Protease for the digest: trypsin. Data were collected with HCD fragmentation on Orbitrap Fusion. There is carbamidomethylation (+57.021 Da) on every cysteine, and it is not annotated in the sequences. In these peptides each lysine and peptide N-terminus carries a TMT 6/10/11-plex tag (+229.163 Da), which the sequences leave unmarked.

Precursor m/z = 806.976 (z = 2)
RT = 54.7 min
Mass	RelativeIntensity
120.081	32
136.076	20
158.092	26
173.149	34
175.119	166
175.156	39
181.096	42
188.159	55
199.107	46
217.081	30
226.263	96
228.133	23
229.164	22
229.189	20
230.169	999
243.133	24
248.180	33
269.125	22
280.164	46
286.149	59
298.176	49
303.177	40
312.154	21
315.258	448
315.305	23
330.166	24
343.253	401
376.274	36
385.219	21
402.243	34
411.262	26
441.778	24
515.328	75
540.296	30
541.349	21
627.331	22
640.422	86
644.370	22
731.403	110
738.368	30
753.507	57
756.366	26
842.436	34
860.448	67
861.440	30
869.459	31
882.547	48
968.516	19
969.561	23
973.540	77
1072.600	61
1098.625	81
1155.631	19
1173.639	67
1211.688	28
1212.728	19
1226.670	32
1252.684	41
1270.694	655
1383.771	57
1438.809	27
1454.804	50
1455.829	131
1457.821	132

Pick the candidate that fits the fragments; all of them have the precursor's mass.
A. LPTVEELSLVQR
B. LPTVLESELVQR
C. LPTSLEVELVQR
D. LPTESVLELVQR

Select B (LPTVLESELVQR). Matched ions (b and y): 14 for A, 19 for B, 13 for C and 13 for D.

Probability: 99%
Peak labels: {"y1-NH3+": 158.092, "y1+": 175.119, "PT-H2O internal": 181.096, "PT internal": 199.107, "ES internal": 217.081, "VQ internal": 228.133, "cleaved tag": 230.169, "LE internal": 243.133, "PTV-H2O internal": 280.164, "y2-NH3+": 286.149, "PTV internal": 298.176, "y2+": 303.177, "LES-H2O internal": 312.154, "a1+": 315.258, "LES internal": 330.166, "b1+": 343.253, "y3-NH3+": 385.219, "y3+": 402.243, "PTVL internal": 411.262, "y4+": 515.328, "b3+": 541.349, "y11-NH3++": 627.331, "b4+": 640.422, "y5+": 644.370, "y6+": 731.403, "b5+": 753.507, "y7-H2O+": 842.436, "y7+": 860.448, "b6+": 882.547, "y8+": 973.540, "y9+": 1072.600, "b8+": 1098.625, "y10-H2O+": 1155.631, "y10+": 1173.639, "b9+": 1211.688, "y11-H2O+": 1252.684, "y11+": 1270.694, "b11+": 1438.809}